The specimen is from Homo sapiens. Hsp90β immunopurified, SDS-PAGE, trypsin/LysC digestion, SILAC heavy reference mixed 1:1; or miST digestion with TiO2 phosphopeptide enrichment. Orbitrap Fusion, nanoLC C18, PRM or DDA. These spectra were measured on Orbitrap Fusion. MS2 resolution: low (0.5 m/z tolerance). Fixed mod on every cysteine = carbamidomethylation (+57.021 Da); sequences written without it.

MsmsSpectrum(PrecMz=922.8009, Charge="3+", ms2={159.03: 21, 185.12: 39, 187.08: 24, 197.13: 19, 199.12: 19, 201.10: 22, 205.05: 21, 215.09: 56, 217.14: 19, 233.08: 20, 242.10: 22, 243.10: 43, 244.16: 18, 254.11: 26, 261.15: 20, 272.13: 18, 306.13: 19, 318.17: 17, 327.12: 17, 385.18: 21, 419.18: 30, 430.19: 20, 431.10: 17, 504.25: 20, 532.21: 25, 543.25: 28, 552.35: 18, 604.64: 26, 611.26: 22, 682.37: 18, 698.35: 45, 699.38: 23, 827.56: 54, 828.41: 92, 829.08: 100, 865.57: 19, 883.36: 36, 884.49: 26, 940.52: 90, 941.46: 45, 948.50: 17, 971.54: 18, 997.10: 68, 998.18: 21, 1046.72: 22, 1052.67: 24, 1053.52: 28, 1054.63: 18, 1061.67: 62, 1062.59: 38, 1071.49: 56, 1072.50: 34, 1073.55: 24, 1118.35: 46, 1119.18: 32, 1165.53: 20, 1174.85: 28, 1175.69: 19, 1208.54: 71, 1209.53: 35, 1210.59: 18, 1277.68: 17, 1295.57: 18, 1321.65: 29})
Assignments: y1 (185.12), y3 (385.18), y5 (611.26), y5++ (306.13), y6 (698.35), y7 (827.56), y8 (940.52), y9 (1071.49), y10 (1208.54), y11 (1321.65), y15++ (883.36), y17++ (997.10), y18++ (1061.67), y19++ (1118.35), y20++ (1174.85), b2 (215.09), b3 (272.13), b4 (419.18), b5 (532.21), y9-H2O (1053.52), y18-H2O++ (1052.67), b2-H2O (197.13), b3-H2O (254.11), a2 (187.08), a5 (504.25), y6 isotope (699.38), y8 isotope (941.46), y9-H2O isotope (1054.63), y9 isotope (1072.50), y10 isotope (1209.53)
Best candidate: ITGM(+15.99)LLEIDNSELLHMLESPESLR(+10.01) 99%
Mods: oxidation on M4 and a heavy SILAC label on R24
Molecular formula: C112[13C]6H198N26[15N]4O41S2
Precursor error: -1.7 ppm
Intensity explained: 56%
Order taken from the database: I1-T2, I8-D9, N10-L13, P20-E21, S22-L23